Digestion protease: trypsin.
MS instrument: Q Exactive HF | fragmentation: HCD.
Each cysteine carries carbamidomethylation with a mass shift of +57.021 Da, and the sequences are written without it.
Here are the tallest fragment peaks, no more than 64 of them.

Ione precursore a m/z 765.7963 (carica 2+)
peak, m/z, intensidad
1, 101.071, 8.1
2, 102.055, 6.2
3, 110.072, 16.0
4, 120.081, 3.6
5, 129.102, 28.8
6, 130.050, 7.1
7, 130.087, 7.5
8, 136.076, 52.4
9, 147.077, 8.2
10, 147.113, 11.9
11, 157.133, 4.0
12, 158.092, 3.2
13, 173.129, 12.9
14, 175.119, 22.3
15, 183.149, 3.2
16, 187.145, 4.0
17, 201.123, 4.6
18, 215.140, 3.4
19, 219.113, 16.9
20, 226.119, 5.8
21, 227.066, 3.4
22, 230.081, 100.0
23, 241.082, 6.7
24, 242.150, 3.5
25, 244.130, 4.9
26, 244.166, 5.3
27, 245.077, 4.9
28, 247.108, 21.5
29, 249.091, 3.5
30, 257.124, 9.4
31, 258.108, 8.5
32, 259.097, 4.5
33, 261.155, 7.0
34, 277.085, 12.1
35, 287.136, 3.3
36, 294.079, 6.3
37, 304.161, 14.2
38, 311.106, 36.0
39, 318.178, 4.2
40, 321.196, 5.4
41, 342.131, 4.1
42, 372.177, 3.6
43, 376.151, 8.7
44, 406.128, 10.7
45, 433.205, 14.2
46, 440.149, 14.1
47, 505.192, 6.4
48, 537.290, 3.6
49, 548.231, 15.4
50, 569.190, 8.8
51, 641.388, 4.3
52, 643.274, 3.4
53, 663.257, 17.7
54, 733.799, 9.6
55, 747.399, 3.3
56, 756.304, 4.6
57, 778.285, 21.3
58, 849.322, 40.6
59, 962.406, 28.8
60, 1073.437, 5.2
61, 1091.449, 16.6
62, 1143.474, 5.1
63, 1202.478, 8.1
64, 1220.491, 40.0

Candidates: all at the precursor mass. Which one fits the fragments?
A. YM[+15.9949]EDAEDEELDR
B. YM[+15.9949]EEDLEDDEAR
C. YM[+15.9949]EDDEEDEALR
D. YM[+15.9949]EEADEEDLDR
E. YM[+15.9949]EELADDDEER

Option E: YM[+15.9949]EELADDDEER. Counting the matched b and y ions gives 5 for A, 7 for B, 5 for C, 7 for D and 13 for E.

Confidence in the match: secure, 99%
Matched peaks: 175.119 [y1] | 304.161 [y2] | 433.205 [y3] | 548.231 [y4] | 663.257 [y5] | 778.285 [y6] | 849.322 [y7] | 962.406 [y8] | 1091.449 [y9] | 1220.491 [y10] | 311.106 [b2] | 440.149 [b3] | 569.190 [b4] | 158.092 [y1-NH3] | 287.136 [y2-NH3] | 1073.437 [y9-H2O] | 1202.478 [y10-H2O] | 247.108 [b2-CH4SO] | 376.151 [b3-CH4SO] | 505.192 [b4-CH4SO] | 733.799 [p-CH4SO(2+)] | 227.066 [int. DE-H2O] | 245.077 [int. DE] | 249.091 [int. M[+15.9949]E-CO] | 277.085 [int. M[+15.9949]E] | 372.177 [int. EEL] | 406.128 [int. M[+15.9949]EE] | 102.055 [imm E] | 136.076 [imm Y]